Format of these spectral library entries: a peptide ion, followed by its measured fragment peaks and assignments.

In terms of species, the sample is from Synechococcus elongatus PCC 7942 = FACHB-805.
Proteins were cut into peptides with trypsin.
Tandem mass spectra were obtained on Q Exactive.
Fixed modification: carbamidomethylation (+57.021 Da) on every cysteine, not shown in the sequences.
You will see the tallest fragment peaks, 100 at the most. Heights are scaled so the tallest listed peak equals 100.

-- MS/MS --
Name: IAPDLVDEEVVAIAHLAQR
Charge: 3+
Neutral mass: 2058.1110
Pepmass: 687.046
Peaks
1451.764 11 = y13 isotope
1450.755 11 = y13
1335.722 6
1206.696 8 = y11
1116.652 4
1115.647 4
1077.653 17 = y10
996.484 5
978.583 46 = y9
959.566 37
897.419 12
879.514 57 = y8
808.477 30 = y7
798.349 14
775.921 8 = y14++ isotope
775.418 7 = y14++
749.425 6
736.364 5
725.885 9 = y13++
695.394 46 = y6
643.290 3
625.670 5 = y17+++
624.357 35 = y5
572.256 10
540.266 11 = internal PDLVD
489.795 6 = y9++
487.298 22 = y4
473.188 19 = internal VDEE
447.729 4
441.172 5
440.262 10 = y8++
425.239 8 = internal PDLV
397.244 10
397.207 4 = b4
379.233 5
374.214 21 = y3
374.119 25 = internal DEE
358.160 3 = internal EEV
348.200 6 = y6++
344.145 5 = internal VDE
341.218 6
328.187 10 = internal DLV
326.171 61 = internal PDL
322.187 6 = internal IAH
315.145 20
312.682 10 = y5++
303.177 7 = y2
303.133 5
298.175 6
285.123 5
284.123 6 = internal APD
259.092 7
258.124 19
257.127 3
251.150 4
245.077 20
237.123 3
230.129 5
229.119 14
217.082 8
215.102 6
213.160 7
213.087 100
211.144 5
209.103 5
201.123 12
198.087 13
187.086 5
185.165 14
185.128 18 = b2
185.092 23
183.149 8
175.119 20 = y1
169.134 4
169.097 5
158.092 4 = y1-NH3
157.133 34 = a2
141.102 8
136.076 8
133.061 4
130.065 14
130.050 5
129.102 6
120.081 15
111.934 5
110.072 18 = imm. H
102.055 7 = imm. E
101.071 7 = imm. Q
Match confidence: 0.99